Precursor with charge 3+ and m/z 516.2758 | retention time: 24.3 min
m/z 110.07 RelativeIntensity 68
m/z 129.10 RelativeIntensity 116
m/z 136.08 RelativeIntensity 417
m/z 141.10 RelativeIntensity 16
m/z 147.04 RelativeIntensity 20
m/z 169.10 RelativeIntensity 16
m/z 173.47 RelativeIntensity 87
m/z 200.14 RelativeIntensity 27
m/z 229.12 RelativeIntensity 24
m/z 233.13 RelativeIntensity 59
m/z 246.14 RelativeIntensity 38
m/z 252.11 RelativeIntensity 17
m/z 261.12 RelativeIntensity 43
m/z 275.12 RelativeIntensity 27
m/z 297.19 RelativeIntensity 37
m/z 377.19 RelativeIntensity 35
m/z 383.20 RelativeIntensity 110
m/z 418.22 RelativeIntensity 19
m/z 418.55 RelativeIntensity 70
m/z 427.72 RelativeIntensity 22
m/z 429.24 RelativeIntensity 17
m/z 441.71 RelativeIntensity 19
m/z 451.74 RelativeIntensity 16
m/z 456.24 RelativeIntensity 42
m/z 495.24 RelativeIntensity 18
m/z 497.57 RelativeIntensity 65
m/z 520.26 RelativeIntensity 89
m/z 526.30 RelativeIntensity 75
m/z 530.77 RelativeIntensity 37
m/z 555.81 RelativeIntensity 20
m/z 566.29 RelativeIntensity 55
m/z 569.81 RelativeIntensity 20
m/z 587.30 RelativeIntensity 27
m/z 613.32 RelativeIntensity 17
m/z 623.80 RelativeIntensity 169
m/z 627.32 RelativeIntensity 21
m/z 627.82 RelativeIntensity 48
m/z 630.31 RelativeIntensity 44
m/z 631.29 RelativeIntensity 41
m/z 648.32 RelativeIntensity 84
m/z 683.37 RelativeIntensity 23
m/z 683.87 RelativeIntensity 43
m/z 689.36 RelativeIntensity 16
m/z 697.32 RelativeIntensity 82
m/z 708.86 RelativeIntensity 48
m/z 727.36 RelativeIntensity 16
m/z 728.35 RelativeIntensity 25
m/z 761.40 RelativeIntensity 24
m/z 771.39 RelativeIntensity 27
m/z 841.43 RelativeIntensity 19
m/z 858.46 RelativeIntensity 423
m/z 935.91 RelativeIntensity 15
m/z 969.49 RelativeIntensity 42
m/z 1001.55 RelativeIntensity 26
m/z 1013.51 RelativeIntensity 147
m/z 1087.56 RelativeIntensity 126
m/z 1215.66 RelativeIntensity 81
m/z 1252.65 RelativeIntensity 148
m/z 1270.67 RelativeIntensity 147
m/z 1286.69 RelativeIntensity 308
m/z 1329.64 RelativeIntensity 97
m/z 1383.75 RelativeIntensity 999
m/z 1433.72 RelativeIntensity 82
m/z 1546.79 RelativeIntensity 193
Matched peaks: 246.14 y2 +NL; 383.20 y3 +H; 520.26 y4 +H; 648.32 y5 +Q; 761.40 y6 +L; 858.46 y7 +P; 1087.56 y9 +TQ; 1215.66 y10 +K; 1286.69 y11 +A; 1383.75 y12 +P; 261.12 b2 +YP; 689.36 b6; 229.12 y2-NH3; 631.29 y5-NH3; 841.43 y7-NH3; 969.49 y8-NH3; 683.37 y12-H2O^2; 683.87 y12-NH3^2; 233.13 a2; 141.10 internal PA-CO; 169.10 internal PA; 200.14 internal AK; 252.11 internal HN; 275.12 internal HH; 297.19 internal PAK; 429.24 internal AKTQ; 526.30 internal PAKTQ; 613.32 internal PLQHH; 727.36 internal PLQHHN; 110.07 imm(H); 136.08 imm(Y)
Best hit: YPAKTQPLQHHNL, 0.99
Protein match: HLA class II histocompatibility antigen, DR beta 3 chain (HLA-DRB3, P79483) | Neutral mass: 1545.806 Da | Order not shown by the fragments: T5-Q6, N12-L13

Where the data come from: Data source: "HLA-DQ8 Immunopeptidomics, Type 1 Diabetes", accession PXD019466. Origin (species): Homo sapiens. Recorded for this sample: material: B lymphoblastoid cells (EBV-transformed), HLA-DQ8 immunopurified peptides; extract: anti-HLA-DQ immunoaffinity, acid elution. Protease: none. The experiment used Orbitrap Fusion as its mass spectrometer.